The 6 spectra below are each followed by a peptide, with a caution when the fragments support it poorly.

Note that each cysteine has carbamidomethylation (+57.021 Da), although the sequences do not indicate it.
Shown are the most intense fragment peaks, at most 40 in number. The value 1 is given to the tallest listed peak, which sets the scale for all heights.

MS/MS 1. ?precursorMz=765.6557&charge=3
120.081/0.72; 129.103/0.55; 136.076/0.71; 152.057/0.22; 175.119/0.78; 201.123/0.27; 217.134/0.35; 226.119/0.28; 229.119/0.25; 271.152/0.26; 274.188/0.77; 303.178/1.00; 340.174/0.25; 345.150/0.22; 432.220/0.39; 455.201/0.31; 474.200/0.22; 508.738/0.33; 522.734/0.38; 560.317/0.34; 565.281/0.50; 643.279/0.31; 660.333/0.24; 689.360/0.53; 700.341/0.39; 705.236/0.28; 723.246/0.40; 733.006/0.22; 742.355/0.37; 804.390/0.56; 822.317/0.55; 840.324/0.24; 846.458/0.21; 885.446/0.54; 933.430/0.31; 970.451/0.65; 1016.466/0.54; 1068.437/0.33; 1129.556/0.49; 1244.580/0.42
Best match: RNS[Phospho]DTSVLDLT[Phospho]EDEKEQR
Confidence in the match: 98%
Modifications: phosphorylation on S3 and phosphorylation on T11
Elemental formula: C85H145N27O43P2
Precursor mass error: -0.5 ppm
Measured neutral mass: 2293.945 Da
What each peak is: 303.178 is y2 | 175.119 is y1 | 804.390 is y6 | 822.317 is b7-H2O | 1016.466 is y8-H3PO4 | 689.360 is y5 | 565.281 is y9-H3PO4^2 | 1129.556 is y9-H3PO4 | 1244.580 is y10-H3PO4 | 723.246 is b6-H2O | 432.220 is y3 | 742.355 is b7-H3PO4 | 560.317 is y4 | 508.738 is y8-H3PO4^2 | 1068.437 is b9 | 455.201 is b4-H3PO4 | 933.430 is y7 | 643.279 is b6-H3PO4 | 201.123 is int. LD-CO | 271.152 is b2 | 229.119 is int. LD | 340.174 is b3-H3PO4 | 840.324 is b7 | 733.006 is precursor-H3PO4^3

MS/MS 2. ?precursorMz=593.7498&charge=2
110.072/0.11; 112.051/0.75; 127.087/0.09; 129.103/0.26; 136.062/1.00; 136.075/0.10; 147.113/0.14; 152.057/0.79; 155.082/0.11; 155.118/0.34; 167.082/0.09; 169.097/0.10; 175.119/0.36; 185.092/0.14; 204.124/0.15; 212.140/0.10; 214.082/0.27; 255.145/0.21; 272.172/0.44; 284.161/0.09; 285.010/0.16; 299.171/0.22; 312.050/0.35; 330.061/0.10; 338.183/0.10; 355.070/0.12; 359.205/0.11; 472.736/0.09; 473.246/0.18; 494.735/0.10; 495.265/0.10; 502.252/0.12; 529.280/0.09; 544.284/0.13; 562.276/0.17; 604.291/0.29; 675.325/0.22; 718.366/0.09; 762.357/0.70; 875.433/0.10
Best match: SGS[Phospho]ISAMNSPR
Confidence in the match: 90%
Other possibilities: S[Phospho]GSISAMNSPR (5%)
Too few site-determining ions to place the modification firmly.
Modifications: phosphorylation on S3
Elemental formula: C43H76N15O20PS
Precursor mass error: +0.1 ppm
Measured neutral mass: 1185.485 Da
What each peak is (best match): 762.357 is y7 | 272.172 is y2 | 175.119 is y1 | 604.291 is y5 | 214.082 is b3-H3PO4 | 675.325 is y6 | 255.145 is y2-NH3 | 473.246 is y4 | 359.205 is y3 | 875.433 is y8 | 472.736 is y9-H3PO4^2

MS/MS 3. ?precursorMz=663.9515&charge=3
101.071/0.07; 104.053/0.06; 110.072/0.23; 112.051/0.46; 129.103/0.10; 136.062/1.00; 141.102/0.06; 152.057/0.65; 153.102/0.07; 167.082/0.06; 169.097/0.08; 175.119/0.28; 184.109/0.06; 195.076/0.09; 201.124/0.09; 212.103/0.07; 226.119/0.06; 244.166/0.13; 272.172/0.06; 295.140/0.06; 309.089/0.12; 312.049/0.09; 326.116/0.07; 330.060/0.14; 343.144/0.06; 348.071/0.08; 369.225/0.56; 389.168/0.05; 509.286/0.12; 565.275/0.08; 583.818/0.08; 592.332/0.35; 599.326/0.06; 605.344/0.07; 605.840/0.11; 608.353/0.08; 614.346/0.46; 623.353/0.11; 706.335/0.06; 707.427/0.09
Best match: NPMNAS[Phospho]PQHQVVGT[Phospho]PPR
Confidence in the match: 99%
Modifications: phosphorylation on S6 and phosphorylation on T14
Elemental formula: C77H126N26O30P2S
Precursor mass error: -0.1 ppm
Measured neutral mass: 1988.833 Da
What each peak is: 369.225 is y3 | 175.119 is y1 | 110.072 is immonium H | 509.286 is y5-H3PO4 | 707.427 is y7-H3PO4 | 195.076 is b2-NH3 | 608.353 is y6-H3PO4 | 101.071 is immonium Q | 212.103 is b2 | 326.116 is b3-NH3 | 184.109 is a2 | 272.172 is y2 | 706.335 is y6 | 343.144 is b3 | 599.326 is y11-H3PO4^2 | 104.053 is immonium M

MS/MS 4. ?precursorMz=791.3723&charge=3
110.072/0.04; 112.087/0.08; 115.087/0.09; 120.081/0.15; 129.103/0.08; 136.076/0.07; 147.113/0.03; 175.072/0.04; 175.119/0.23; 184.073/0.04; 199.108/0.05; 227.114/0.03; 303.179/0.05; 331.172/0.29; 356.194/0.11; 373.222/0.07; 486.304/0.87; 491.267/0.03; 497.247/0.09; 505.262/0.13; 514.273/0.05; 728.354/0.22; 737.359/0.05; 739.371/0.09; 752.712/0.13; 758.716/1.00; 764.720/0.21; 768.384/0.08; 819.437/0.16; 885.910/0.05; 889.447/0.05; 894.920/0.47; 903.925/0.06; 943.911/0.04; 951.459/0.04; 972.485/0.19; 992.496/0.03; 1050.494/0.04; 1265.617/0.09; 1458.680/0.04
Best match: SSRPS[Phospho]LEGGRPSFDAFDLPTR
Confidence in the match: 90%
Modifications: phosphorylation on S5
Elemental formula: C99H155N30O36P
Precursor mass error: -0.3 ppm
Measured neutral mass: 2371.095 Da
What each peak is: 758.716 is precursor-H3PO4^3 | 486.304 is y4 | 894.920 is b17-H3PO4^2 | 331.172 is b3 | 175.119 is y1 | 728.354 is b14-H3PO4^2 | 972.485 is y18-H3PO4^2 | 819.437 is y7 | 120.081 is immonium F | 505.262 is b10-H3PO4^2 | 356.194 is y3-NH3 | 739.371 is b7-H3PO4 | 497.247 is b5-H3PO4 | 1265.617 is y11 | 768.384 is y14^2 | 112.087 is immonium R-NH3 | 373.222 is y3 | 889.447 is y16^2 | 199.108 is int. PT | 303.179 is a3 | 951.459 is b18-H3PO4^2 | 175.072 is b2 | 943.911 is b17^2

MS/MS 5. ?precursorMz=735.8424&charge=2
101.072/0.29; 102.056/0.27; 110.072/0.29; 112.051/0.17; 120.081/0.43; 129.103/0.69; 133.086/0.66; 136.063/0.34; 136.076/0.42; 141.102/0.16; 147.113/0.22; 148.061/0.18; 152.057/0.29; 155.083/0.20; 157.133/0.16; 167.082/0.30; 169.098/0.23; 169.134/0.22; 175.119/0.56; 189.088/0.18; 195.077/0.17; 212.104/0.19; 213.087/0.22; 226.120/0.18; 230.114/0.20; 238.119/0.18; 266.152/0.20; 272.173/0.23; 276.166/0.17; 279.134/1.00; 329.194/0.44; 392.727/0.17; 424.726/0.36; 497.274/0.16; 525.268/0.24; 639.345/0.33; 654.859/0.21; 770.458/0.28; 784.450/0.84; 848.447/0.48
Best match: STAS[Phospho]PVPM[Oxidation]FKPGR
Confidence in the match: 85%
Modifications: phosphorylation on S4 and oxidation on M8
Elemental formula: C61H100N17O21PS
Precursor mass error: -2.4 ppm
Measured neutral mass: 1469.670 Da
What each peak is: 784.450 is y7-CH4SO | 175.119 is y1 | 848.447 is y7 | 329.194 is y3 | 120.081 is immonium F | 424.726 is y7^2 | 525.268 is b6-H3PO4 | 189.088 is b2 | 392.727 is y7-CH4SO^2

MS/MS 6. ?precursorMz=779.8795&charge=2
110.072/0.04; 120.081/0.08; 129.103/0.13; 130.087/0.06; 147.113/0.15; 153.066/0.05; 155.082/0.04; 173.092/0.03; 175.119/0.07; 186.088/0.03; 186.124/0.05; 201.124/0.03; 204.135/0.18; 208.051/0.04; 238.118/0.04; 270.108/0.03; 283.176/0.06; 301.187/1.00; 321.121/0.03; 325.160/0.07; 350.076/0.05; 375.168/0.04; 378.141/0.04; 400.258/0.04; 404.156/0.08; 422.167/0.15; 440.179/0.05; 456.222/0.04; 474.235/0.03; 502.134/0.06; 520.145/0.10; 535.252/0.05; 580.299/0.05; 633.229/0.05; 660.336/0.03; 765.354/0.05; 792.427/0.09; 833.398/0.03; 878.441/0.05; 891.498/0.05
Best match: QGTST[Phospho]LVGTFSVPGK
Confidence in the match: 45%
Other possibilities: QGTS[Phospho]TLVGTFSVPGK (40%); QGT[Phospho]STLVGTFSVPGK (10%)
Too few site-determining ions to place the modification firmly.
Measured neutral mass: 1557.744 Da
What each peak is (best match): 301.187 is y3 | 204.135 is y2 | 147.113 is y1 | 129.103 is y1-H2O | 792.427 is y8 | 120.081 is immonium F | 130.087 is y1-NH3 | 283.176 is y3-H2O | 891.498 is y9 | 186.124 is y2-H2O | 155.082 is int. PG | 400.258 is y4 | 270.108 is b3-NH3 | 186.088 is b2

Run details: Taxon: Neurospora crassa. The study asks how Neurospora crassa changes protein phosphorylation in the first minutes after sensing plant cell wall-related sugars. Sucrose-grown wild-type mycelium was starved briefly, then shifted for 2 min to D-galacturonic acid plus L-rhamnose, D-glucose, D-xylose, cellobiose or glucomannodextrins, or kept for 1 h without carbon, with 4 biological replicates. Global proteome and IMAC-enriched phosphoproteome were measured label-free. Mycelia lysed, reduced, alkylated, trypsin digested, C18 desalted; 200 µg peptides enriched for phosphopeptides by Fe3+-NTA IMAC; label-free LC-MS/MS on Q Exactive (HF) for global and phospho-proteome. Proteins were proteolysed with trypsin.